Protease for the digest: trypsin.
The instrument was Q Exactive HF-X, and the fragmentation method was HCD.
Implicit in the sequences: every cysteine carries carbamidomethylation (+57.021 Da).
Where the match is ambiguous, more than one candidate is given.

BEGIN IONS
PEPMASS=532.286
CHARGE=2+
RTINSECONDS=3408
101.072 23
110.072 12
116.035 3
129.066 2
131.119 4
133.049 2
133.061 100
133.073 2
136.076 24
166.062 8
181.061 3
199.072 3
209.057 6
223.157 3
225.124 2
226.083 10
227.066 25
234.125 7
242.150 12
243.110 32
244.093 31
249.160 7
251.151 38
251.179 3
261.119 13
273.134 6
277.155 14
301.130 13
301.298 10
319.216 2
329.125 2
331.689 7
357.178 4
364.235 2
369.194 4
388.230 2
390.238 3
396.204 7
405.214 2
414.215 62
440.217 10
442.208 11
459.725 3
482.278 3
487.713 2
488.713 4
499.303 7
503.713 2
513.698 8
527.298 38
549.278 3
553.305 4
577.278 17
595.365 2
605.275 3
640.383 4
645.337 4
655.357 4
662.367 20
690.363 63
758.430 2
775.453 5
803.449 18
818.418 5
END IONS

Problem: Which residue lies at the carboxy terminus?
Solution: Asparagine (N)

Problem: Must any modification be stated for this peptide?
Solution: No, nothing to report.

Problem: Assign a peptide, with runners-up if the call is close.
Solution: IHYLYLQN
Conf.: 99%

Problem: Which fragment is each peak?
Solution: {"imm. Q": 101.072, "imm. H": 110.072, "y1-NH3": 116.035, "y1": 133.061, "imm. Y": 136.076, "a2": 223.157, "internal-LQ": 242.150, "y2-H2O": 243.110, "y2-NH3": 244.093, "internal-YL-CO": 249.160, "b2": 251.151, "y2": 261.119, "internal-HY-CO": 273.134, "internal-YL": 277.155, "internal-HY": 301.130, "y3-NH3": 357.178, "internal-LYL": 390.238, "b3-H2O": 396.204, "internal-YLQ": 405.214, "b3": 414.215, "internal-YLY": 440.217, "a4": 499.303, "b4": 527.298, "internal-YLYL": 553.305, "internal-HYLY": 577.278, "a5": 662.367, "b5": 690.363, "a6": 775.453, "b6": 803.449}

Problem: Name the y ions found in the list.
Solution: y1 and y2.

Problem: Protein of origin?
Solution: Prolargin (PRELP, P51888), residues 104 to 111.

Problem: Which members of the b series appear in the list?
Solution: b2, b3, b4, b5 and b6.

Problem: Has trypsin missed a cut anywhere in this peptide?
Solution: No missed sites.